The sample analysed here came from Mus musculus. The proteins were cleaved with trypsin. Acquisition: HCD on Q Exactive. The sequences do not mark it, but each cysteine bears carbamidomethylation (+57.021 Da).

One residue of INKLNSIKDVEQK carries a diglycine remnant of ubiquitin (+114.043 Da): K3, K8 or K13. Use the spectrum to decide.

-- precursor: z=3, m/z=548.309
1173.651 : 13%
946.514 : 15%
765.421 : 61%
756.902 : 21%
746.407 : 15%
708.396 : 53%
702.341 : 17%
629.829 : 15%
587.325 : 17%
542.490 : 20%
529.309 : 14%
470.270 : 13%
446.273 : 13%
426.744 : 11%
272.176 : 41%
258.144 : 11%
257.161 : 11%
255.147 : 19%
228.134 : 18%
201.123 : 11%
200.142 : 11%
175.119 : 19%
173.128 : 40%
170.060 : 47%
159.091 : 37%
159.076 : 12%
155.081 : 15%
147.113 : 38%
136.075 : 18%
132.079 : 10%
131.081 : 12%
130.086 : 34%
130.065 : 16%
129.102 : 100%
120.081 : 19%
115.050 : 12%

The ion evidence from y10^2+ at 587.325, y6 at 746.407 and y8 at 946.514 matches a modified K3 and not a modification on K8. The observation of y1 at 147.113, y10^2+ at 587.325 and y6 at 746.407 is consistent with K3 and inconsistent with K13. INK[GG]LNSIKDVEQK, modified at K3.

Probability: 99%
Fragment ions:
  129.10 y1-H2O
  130.09 y1-NH3
  147.11 y1
  200.14 a2
  228.13 b2
  257.16 y2-H2O
  258.14 y2-NH3
  470.27 b3
  587.33 y10^2+
  708.40 y11^2+
  746.41 y6
  756.90 y12-NH3^2+
  765.42 y12^2+
  946.51 y8
  1173.65 y10